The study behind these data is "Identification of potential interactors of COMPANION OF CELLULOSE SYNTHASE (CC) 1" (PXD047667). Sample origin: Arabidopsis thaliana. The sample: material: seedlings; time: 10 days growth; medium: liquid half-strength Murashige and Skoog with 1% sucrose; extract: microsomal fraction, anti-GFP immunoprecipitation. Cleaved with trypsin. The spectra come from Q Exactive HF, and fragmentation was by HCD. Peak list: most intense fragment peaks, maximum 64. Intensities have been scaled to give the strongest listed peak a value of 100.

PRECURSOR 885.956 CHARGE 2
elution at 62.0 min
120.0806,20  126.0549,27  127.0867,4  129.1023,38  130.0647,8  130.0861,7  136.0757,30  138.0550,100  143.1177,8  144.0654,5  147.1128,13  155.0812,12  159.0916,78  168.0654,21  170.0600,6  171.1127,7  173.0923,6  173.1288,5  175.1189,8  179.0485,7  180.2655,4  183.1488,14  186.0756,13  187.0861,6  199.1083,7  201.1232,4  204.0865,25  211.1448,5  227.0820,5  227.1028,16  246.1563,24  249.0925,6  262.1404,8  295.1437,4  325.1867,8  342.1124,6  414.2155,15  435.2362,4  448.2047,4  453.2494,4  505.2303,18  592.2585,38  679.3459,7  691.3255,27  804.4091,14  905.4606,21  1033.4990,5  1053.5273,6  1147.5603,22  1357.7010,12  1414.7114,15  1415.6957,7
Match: AVWGPLNQTIVSGGEDK
Confidence: very high, 99%
Mods: none
Formula: C78H123N21O26
Monoisotopic mass: 1769.8948 Da
Matched intensity: 51%
Backbone bonds with an ion: 12 of 16
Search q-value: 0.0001
Neutral mass: 1769.897 Da
Order taken from the database: A1-V2, P5-L6, N7-Q8, G14-E15
Peak annotations:
120.0806,20(?)  126.0549,27(?)  127.0867,4(internal GP-CO)  129.1023,38(y1-H2O+)  130.0647,8(?)  130.0861,7(y1-NH3+)  136.0757,30(?)  138.0550,100(?)  143.1177,8(a2+)  144.0654,5(?)  147.1128,13(y1+)  155.0812,12(internal GP)  159.0916,78(imm W)  168.0654,21(?)  170.0600,6(?)  171.1127,7(b2+)  173.0923,6(?)  173.1288,5(?)  175.1189,8(?)  179.0485,7(?)  180.2655,4(?)  183.1488,14(internal PL-CO)  186.0756,13(?)  187.0861,6(?)  199.1083,7(?)  201.1232,4(?)  204.0865,25(?)  211.1448,5(internal PL)  227.0820,5(?)  227.1028,16(?)  246.1563,24(?)  249.0925,6(?)  262.1404,8(y2+)  295.1437,4(?)  325.1867,8(internal PLN)  342.1124,6(?)  414.2155,15(b4+)  435.2362,4(?)  448.2047,4(y4+)  453.2494,4(internal PLNQ)  505.2303,18(y5+)  592.2585,38(y6+)  679.3459,7(y13++)  691.3255,27(y7+)  804.4091,14(y8+)  905.4606,21(y9+)  1033.4990,5(?)  1053.5273,6(?)  1147.5603,22(y11+)  1357.7010,12(y13+)  1414.7114,15(y14+)  1415.6957,7(?)